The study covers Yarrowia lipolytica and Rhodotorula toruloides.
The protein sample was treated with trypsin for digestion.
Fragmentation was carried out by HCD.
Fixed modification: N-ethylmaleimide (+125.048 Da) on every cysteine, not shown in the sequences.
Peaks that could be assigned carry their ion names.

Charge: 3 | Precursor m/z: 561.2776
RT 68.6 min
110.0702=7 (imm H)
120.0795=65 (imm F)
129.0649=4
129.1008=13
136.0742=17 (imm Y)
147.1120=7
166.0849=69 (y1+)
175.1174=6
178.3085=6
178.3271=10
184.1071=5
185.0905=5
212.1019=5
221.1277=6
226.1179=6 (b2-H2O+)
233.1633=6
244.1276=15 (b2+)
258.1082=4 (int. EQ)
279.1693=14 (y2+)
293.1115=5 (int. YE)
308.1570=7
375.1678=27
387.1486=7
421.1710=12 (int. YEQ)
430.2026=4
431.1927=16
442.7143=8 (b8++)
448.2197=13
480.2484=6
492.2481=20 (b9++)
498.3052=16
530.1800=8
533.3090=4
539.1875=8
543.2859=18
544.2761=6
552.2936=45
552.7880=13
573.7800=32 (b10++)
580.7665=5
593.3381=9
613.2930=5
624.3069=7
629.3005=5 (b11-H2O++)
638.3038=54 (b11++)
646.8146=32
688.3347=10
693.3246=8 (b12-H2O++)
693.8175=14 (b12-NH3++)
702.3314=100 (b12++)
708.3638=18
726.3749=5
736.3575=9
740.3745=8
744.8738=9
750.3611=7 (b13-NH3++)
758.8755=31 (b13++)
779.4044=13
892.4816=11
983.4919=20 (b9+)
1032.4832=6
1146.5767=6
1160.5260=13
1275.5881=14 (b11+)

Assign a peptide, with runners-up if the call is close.
  KDPTTGHFVYEQLF (0.99)

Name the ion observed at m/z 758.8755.
The identity of the m/z 758.8755 peak is b13++: the first 13 residues (KDPTTGHFVYEQL), charge 2+.

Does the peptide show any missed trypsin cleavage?
Missed after K1; count 1.